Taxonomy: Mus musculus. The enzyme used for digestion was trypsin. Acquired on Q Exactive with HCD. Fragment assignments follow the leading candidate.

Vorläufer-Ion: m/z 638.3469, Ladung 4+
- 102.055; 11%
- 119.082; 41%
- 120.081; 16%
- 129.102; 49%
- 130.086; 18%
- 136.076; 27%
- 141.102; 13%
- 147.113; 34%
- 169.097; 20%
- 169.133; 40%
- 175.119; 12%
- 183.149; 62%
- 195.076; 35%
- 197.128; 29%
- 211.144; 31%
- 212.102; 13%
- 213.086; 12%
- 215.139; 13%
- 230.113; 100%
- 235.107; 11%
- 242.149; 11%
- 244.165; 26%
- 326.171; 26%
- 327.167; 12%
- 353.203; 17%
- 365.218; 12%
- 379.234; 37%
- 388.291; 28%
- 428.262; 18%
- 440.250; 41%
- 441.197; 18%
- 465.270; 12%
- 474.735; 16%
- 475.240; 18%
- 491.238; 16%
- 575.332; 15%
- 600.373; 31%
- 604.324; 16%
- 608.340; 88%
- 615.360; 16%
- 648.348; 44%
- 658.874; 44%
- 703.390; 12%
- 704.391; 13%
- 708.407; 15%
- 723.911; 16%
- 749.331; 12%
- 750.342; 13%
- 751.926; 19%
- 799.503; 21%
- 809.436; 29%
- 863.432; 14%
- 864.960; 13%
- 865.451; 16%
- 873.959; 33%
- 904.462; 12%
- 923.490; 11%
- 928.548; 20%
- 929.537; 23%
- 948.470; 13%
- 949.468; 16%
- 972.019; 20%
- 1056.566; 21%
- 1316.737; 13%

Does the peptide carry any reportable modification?
No, none to report.

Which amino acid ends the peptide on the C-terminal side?
Residue: lysine (K).

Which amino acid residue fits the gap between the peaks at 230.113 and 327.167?
The residue mass of proline (P) is 97.053, which matches the gap of 97.054.

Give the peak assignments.
y1 +K at 147.113; y3 +LK at 388.291; y5 +PD at 600.373; y7 +AK at 799.503; y8 +E at 928.548; y11(2+) +STI at 615.360; y12 +S at 1316.737; y12(2+) at 658.874; y13(2+) +V at 708.407; y14(2+) +S at 751.926; y15(2+) +D at 809.436; y16(2+) +E at 873.959; y17(2+) +V at 923.490; y18(2+) +P at 972.019; y18(3+) at 648.348; b2 +TQ at 230.113; b3 +P at 327.167; b4 +I at 440.250; b6 +PA at 608.340; y1-H2O at 129.102; y1-NH3 at 130.086; y16-H2O(2+) at 864.960; y16-NH3(2+) at 865.451; b2-H2O at 212.102; b2-NH3 at 213.086; int(PA-CO) at 141.102; int(PA) at 169.097; int(PV-CO) at 169.133; int(PI-CO) at 183.149; int(PV) at 197.128; int(PI) at 211.144; int(TI) at 215.139; int(PVE) at 326.171; int(PAPV) at 365.218; int(PIPA) at 379.234; int(PVED) at 441.197; imm. E at 102.055

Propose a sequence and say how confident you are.
TQPIPAPVEDSVSSTIEAKPDLKK (99%)

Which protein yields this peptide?
Cytoskeleton-associated protein 5 (Ckap5, A2AGT5), residues 1103 to 1126.

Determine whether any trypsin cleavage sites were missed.
1 missed, following K23.

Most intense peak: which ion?
The ion observed at m/z 230.113 is b2. It represents the first 2 residues (TQ), charge 1+.